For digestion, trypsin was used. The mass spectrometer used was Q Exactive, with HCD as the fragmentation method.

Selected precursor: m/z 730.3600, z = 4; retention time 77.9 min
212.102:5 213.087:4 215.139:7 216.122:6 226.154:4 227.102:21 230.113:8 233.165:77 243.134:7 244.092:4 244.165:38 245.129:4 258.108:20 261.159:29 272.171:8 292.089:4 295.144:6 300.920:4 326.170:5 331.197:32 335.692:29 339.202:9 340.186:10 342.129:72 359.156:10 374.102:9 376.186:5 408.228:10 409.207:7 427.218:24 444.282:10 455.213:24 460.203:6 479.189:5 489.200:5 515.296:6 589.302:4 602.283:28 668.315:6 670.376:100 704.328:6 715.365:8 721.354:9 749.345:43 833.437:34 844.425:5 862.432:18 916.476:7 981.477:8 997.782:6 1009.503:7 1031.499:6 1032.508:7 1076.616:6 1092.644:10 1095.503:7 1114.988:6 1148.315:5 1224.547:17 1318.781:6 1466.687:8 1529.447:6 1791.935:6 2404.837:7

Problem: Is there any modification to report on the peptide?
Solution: Yes. Mods: oxidation on M17.

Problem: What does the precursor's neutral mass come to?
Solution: Taking the proton mass 1.00728 off the m/z and then multiplying by 4 gives 2917.411 Da.

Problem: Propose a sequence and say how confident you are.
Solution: FLPEDIFFITTQELEDM(+15.99)YPELSPK
Match confidence: 0.99
Alternative assignments: none close

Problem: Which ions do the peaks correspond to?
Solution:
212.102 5 TQ-H2O internal
213.087 4 ?
215.139 7 IT internal
216.122 6 ?
226.154 4 y2-H2O
227.102 21 PE internal
230.113 8 TQ internal
233.165 77 a2
243.134 7 EL internal
244.092 4 ?
244.165 38 y2
245.129 4 ?
258.108 20 QE internal
261.159 29 b2
272.171 8 ?
292.089 4 ?
295.144 6 FF internal
300.920 4 ?
326.170 5 ?
331.197 32 y3
335.692 29 y6^2+
339.202 9 ?
340.186 10 LPE internal
342.129 72 PED internal
359.156 10 TQE internal
374.102 9 ?
376.186 5 DIF internal
408.228 10 IFF internal
409.207 7 ?
427.218 24 PELS internal
444.282 10 y4
455.213 24 LPED internal
460.203 6 TTQE internal
479.189 5 ?
489.200 5 ?
515.296 6 ?
589.302 4 ?
602.283 28 b5
668.315 6 ?
670.376 100 y6
704.328 6 ?
715.365 8 b6
721.354 9 ?
749.345 43 PEDIFF internal
833.437 34 y7
844.425 5 b7-H2O
862.432 18 b7
916.476 7 y8-CH4SO
981.477 8 ?
997.782 6 ?
1009.503 7 b8
1031.499 6 y9-CH4SO
1032.508 7 y9-CH4SO isotope
1076.616 6 ?
1092.644 10 ?
1095.503 7 y9
1114.988 6 ?
1148.315 5 ?
1224.547 17 y10
1318.781 6 ?
1466.687 8 y12
1529.447 6 ?
1791.935 6 ?
2404.837 7 ?

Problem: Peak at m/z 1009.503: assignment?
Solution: The peak at m/z 1009.503 is the ion b8, which here means the first 8 residues (FLPEDIFF), charge 1+.

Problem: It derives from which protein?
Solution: Aspartate--ammonia ligase (asnA, A3DBI1, Acetivibrio thermocellus), residues 175 to 198.